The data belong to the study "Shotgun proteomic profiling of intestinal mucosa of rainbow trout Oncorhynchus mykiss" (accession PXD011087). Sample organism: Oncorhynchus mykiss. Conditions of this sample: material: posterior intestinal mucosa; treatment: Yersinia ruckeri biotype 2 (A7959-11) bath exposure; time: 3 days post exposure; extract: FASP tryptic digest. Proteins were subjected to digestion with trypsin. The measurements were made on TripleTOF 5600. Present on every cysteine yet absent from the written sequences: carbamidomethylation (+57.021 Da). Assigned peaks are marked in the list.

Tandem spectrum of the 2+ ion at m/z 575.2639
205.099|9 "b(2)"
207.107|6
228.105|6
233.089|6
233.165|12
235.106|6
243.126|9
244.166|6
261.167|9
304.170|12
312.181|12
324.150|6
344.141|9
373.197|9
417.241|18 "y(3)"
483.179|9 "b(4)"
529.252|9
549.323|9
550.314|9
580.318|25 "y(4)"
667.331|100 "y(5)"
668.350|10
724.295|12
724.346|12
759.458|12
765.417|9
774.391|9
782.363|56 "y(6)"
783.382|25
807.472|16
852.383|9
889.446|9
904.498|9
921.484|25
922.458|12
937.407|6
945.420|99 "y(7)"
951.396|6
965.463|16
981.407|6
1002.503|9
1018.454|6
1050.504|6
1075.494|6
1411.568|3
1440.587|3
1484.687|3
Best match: GFYDSYLER - high, 99%
Formula: C53H72N12O17
Theoretical neutral mass: 1148.5138 Da
Matched intensity: 46%
Bond coverage: 5 of 8
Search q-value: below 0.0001
Neutral mass: 1148.513 Da
Stretches of unproven order: G1-F2, L7-R9